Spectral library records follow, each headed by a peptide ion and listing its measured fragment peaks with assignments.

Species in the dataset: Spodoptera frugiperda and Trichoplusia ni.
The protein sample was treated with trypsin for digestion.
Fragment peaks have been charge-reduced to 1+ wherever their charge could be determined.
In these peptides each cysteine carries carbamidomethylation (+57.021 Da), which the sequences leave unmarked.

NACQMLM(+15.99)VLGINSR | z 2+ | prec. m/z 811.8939
• 110.07;11
• 120.08;25
• 129.10;27
• 130.09;11
• 133.04;64 (C(cam) immonium)
• 133.06;17
• 136.08;66
• 141.07;9
• 147.11;25
• 157.13;12
• 158.09;41 (a2)
• 175.12;28 (y1)
• 178.06;21
• 185.13;10
• 185.16;11
• 186.09;37 (b2)
• 187.14;10
• 198.09;8
• 201.12;14
• 215.14;10
• 217.08;12
• 228.13;10
• 229.12;19
• 232.08;8
• 237.10;8
• 244.09;19
• 246.18;27
• 255.11;8
• 262.15;16 (y2)
• 289.10;59
• 328.11;10
• 329.09;12 (b3-NH3)
• 346.12;50 (b3)
• 357.18;12
• 359.17;12 (y3-NH3)
• 363.14;9
• 376.19;52 (y3)
• 383.17;8
• 385.14;11
• 403.15;28
• 409.24;8
• 420.14;17 (internal CQM)
• 466.27;22
• 474.17;13 (b4)
• 489.28;12 (y4)
• 538.21;25
• 546.30;100 (y5)
• 548.20;16
• 566.21;20
• 605.22;14 (b5)
• 659.38;72 (y6)
• 696.36;13
• 758.45;54 (y7)
• 841.49;65 (y8-CH4SO)
• 905.49;36 (y8)
• 954.57;83 (y9-CH4SO)
• 1003.45;18
• 1018.57;32 (y9)
• 1085.61;67 (y10-CH4SO)
• 1149.61;27 (y10)
• 1196.65;12
• 1213.67;42 (y11-CH4SO)
• 1277.68;14 (y11)
• 1407.57;8
How sure: 99%

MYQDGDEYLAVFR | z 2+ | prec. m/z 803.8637
• 110.07;24
• 120.08;100 (F immonium)
• 129.10;25
• 130.09;15
• 136.08;94 (Y immonium)
• 143.12;12 (internal AV-CO)
• 147.11;24
• 156.08;15
• 159.11;11
• 166.09;11
• 169.10;9
• 171.11;12 (internal AV)
• 173.06;10 (internal DG)
• 173.13;9
• 175.12;45 (y1)
• 181.10;11
• 183.11;10
• 183.15;10
• 185.09;8
• 185.13;9 (internal LA)
• 187.11;10
• 197.13;8
• 201.12;20
• 213.09;9
• 215.14;9
• 217.08;10 (internal DE-CO)
• 222.09;26
• 226.12;10
• 228.13;8
• 229.12;11
• 233.16;28
• 244.09;12 (internal QD)
• 245.08;14 (internal DE)
• 249.12;10
• 261.16;12
• 267.12;90 (a2)
• 286.14;16
• 292.13;13 (internal YQ)
• 295.11;11 (b2)
• 302.10;12 (internal GDE)
• 305.13;10
• 312.15;8
• 322.19;20 (y2)
• 330.18;15
• 348.19;11 (internal YLA)
• 399.11;10
• 421.26;14 (y3)
• 492.29;30 (y4)
• 505.27;8
• 605.38;18 (y5)
• 768.44;26 (y6)
• 871.50;10
• 879.46;9
• 897.49;35 (y7)
• 986.52;9
• 1012.51;13 (y8)
• 1029.47;10
• 1069.53;46 (y9)
• 1158.57;22
• 1184.56;63 (y10)
• 1294.60;23 (y11-H2O)
• 1295.59;27 (y11-NH3)
• 1312.62;17 (y11)
• 1344.68;14
How sure: 99%

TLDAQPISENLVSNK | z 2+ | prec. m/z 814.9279
• 129.10;10 (y1-H2O)
• 133.04;6
• 136.08;4
• 147.11;7 (y1)
• 157.10;7
• 159.08;15 (internal DA-CO)
• 183.15;11 (internal PI-CO)
• 187.07;30 (internal DA)
• 187.14;100 (a2)
• 200.10;9 (internal AQ)
• 204.10;13
• 211.14;5 (internal PI)
• 212.10;5
• 215.14;48 (b2)
• 229.12;6 (internal LD)
• 239.11;4
• 261.16;7 (y2)
• 298.18;6 (internal PIS)
• 300.15;5
• 312.15;9 (b3-H2O)
• 315.13;14 (internal DAQ)
• 330.17;69 (b3)
• 331.12;6 (internal SEN)
• 348.19;27 (y3)
• 373.21;6 (a4)
• 383.19;9 (b4-H2O)
• 398.17;12
• 400.23;5
• 401.20;19 (b4)
• 409.21;5
• 416.18;5
• 418.23;9
• 427.22;8 (internal PISE)
• 444.21;10 (internal ISEN)
• 447.26;12 (y4)
• 511.25;8 (b5-H2O)
• 524.23;5
• 529.26;5 (b5)
• 541.26;9 (internal PISEN)
• 543.28;5
• 560.34;6 (y5)
• 626.34;11
• 637.32;6
• 654.35;19 (internal PISENL)
• 674.38;10 (y6)
• 709.32;5
• 736.39;4
• 740.37;4
• 753.41;10
• 765.38;5
• 803.42;6 (y7)
• 856.39;6
• 890.46;22 (y8)
• 971.42;4
• 1003.54;5 (y9)
• 1083.57;7 (y10-NH3)
• 1100.59;80 (y10)
• 1134.49;4
• 1210.64;6 (y11-H2O)
• 1211.63;6 (y11-NH3)
• 1414.72;4 (y13)
• 1447.60;5
• 1464.63;4
• 1575.66;11
How sure: 99%